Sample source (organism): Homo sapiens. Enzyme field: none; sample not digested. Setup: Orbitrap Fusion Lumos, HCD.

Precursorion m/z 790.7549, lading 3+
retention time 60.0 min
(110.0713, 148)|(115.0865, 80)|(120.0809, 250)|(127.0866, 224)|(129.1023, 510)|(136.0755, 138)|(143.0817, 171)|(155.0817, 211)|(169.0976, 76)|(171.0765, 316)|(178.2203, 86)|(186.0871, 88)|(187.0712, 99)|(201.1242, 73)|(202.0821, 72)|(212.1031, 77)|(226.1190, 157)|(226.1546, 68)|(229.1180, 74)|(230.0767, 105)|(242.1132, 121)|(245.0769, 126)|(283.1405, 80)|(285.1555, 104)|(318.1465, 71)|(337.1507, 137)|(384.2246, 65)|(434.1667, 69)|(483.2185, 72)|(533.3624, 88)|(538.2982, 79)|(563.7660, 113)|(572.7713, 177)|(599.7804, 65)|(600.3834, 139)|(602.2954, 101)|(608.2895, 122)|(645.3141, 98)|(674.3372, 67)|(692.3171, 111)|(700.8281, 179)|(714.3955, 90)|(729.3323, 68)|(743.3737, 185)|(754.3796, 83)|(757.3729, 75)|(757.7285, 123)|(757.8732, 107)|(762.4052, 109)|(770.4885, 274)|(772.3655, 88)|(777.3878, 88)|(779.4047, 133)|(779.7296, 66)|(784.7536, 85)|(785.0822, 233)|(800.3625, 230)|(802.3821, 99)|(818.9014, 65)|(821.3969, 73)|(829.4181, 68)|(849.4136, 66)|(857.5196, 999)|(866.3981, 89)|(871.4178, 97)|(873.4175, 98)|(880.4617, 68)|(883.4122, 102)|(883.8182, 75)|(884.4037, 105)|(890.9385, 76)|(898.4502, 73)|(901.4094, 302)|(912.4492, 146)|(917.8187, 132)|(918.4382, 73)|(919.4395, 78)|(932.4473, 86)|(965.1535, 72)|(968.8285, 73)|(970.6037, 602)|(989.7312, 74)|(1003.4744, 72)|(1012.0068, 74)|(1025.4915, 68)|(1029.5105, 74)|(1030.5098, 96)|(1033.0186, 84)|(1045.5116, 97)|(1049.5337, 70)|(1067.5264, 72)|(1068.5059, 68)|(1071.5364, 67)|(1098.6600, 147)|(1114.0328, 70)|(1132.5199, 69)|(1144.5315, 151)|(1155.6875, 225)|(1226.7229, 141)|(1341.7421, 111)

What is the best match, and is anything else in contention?
NDSQRQATKDAGQISGLNVLRV
Conf.: firm

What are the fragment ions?
202.0821: a2, 230.0767: b2, 285.1555: GLN internal, 384.2246: GLNV internal, 563.7660: b10-18^2, 572.7713: b10^2, 599.7804: b11-17^2, 600.3834: y5, 608.2895: b11^2, 692.3171: b13-17^2, 700.8281: b13^2, 714.3955: y20^3, 729.3323: b6, 757.3729: b14^2, 757.8732: b14^2 M+1, 770.4885: y7, 772.3655: a7, 784.7536: p-18^3, 785.0822: p-17^3, 800.3625: b7, 857.5196: y8, 873.4175: a8, 883.4122: b8-18, 901.4094: b8, 970.6037: y9, 1029.5105: b9, 1030.5098: b9 M+1, 1098.6600: y10, 1144.5315: b10, 1155.6875: y11, 1226.7229: y12, 1341.7421: y13